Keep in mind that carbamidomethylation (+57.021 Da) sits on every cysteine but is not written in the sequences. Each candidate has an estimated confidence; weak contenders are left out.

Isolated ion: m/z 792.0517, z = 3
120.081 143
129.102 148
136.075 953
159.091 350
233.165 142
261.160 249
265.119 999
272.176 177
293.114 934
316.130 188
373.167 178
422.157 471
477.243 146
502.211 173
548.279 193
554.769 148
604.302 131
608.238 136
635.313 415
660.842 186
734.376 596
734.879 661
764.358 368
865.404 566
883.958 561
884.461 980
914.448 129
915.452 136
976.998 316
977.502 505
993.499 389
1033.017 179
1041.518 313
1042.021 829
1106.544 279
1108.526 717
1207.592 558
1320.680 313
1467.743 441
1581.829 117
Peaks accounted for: 477.243 y(5) | 548.279 y(6) | 635.313 y(7) | 764.358 y(8) | 865.404 y(9) | 993.499 y(10) | 1108.526 y(11) | 554.769 y(11)²⁺ | 1207.592 y(12) | 604.302 y(12)²⁺ | 1320.680 y(13) | 660.842 y(13)²⁺ | 1467.743 y(14) | 734.376 y(14)²⁺ | 883.958 y(16)²⁺ | 976.998 y(17)²⁺ | 1041.518 y(18)²⁺ | 293.114 b(2) | 422.157 b(3) | 608.238 b(4) | 265.119 a(2) | 233.165 IF-CO internal | 261.160 IF internal | 316.130 EW internal | 373.167 WW internal | 502.211 EWW internal | 120.081 imm F | 136.075 imm Y | 159.091 imm W | 734.879 y(14)²⁺ 13C | 884.461 y(16)²⁺ 13C | 977.502 y(17)²⁺ 13C
What it could be:
* YEEWWIFLVDKTESASTGGR (0.99)
Modified residues: none | Elemental formula: C109H156N26O34 | Precursor error: +2.3 ppm | Share of listed intensity explained: 87% | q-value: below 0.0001 | Source protein: DnaJ family Sec63 protein (TGME49_260630, S8F1F1) | Taxon: Toxoplasma gondii | Residues the ladder does not order: Y1-E2, W5-I6, S16-R20

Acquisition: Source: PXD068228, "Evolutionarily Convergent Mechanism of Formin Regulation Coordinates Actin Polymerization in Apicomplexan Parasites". Species: Toxoplasma gondii ME49. Sample conditions: strain: ME49; extract: in-gel tryptic digest. Enzymatic digestion was performed using trypsin. The spectra were recorded on Orbitrap Eclipse.